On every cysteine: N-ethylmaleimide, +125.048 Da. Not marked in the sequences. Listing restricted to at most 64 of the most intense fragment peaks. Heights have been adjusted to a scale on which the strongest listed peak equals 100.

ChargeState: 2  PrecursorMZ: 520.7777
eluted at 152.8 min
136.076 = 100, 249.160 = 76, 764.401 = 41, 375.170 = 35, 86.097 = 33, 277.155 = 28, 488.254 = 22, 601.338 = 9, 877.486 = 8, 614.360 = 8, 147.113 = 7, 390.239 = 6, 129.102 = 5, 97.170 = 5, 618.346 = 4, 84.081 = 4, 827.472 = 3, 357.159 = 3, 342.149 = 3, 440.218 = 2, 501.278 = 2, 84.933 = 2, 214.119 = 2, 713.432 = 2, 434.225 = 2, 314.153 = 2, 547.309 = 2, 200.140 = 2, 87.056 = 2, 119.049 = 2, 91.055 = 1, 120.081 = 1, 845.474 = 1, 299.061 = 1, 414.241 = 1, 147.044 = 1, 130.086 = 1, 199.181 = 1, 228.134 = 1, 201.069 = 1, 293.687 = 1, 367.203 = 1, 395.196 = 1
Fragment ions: 147.113 = y1, 375.170 = y2, 488.254 = y3, 601.338 = y4, 764.401 = y5, 877.486 = y6, 277.155 = b2, 440.218 = b3, 129.102 = y1-H2O, 130.086 = y1-NH3, 357.159 = y2-H2O, 249.160 = a2, 314.153 = int(IC-CO), 342.149 = int(IC), 390.239 = int(LYI), 84.081 = immonium K-NH3, 86.097 = immonium L/I, 136.076 = immonium Y
First choice: YLYIICK
ID confidence: 0.99
Alternatives: none
Monoisotopic mass: 1039.5412 Da
Precursor mass error: -0.4 ppm
Backbone bonds with an ion: 6 of 6
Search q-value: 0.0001
Precursor neutral mass: 1039.541 Da
Stretches of unproven order: none
Looks chimeric with: SRGSLLVNLALSAEK/3 at m/z 519.97, with 434.225 = y4, 501.278 = b5, 547.309 = y5, 614.360 = b6, 618.346 = y6, 713.432 = b7, 827.472 = b8, 845.474 = y8

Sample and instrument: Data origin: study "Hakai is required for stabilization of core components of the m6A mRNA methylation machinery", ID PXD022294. The origin of the sample is Drosophila melanogaster. Sample details: strain: S2R+; material: cells; genotype: control knockdown (lacZ dsRNA). The enzyme used for digestion was trypsin. Spectra were acquired by HCD fragmentation; the instrument was Q Exactive Plus.